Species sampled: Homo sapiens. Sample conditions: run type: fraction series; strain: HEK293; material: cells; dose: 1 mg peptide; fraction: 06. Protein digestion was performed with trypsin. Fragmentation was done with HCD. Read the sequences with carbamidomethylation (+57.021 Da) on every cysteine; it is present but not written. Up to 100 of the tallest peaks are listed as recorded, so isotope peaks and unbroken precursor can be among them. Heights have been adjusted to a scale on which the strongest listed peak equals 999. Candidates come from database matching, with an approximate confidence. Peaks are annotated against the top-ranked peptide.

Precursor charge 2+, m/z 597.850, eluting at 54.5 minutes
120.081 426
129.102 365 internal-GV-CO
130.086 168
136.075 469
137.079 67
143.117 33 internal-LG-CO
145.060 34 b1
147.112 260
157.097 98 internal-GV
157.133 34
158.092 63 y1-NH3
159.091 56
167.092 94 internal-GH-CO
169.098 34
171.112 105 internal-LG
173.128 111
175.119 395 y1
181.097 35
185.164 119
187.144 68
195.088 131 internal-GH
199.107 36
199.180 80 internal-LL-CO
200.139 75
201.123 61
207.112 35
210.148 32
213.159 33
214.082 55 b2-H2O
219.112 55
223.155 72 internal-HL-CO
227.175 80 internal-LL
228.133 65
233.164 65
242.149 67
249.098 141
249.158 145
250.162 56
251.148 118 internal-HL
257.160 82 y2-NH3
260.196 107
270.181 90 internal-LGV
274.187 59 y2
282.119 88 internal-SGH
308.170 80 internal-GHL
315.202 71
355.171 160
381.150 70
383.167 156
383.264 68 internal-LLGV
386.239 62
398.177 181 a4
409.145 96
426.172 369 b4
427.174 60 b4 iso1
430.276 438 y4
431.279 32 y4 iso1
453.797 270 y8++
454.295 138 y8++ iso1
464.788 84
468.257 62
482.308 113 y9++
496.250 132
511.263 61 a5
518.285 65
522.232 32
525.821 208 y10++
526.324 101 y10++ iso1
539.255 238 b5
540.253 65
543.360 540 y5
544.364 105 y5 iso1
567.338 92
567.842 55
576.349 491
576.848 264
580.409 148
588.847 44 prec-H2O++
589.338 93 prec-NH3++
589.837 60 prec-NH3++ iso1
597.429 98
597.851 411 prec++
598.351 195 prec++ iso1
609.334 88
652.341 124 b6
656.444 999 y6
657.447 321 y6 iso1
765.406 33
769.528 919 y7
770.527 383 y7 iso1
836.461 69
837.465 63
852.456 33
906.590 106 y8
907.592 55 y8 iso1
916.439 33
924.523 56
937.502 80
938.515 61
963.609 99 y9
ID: [+43.0058]-TSGHLLLGVVR, 99%
PTMs: carbamylation on the N-terminus; Molecular formula: C52H91N17O15; Calculated monoisotopic mass: 1193.6881 Da; Explained intensity: 62%; Precursor neutral mass: 1193.685 Da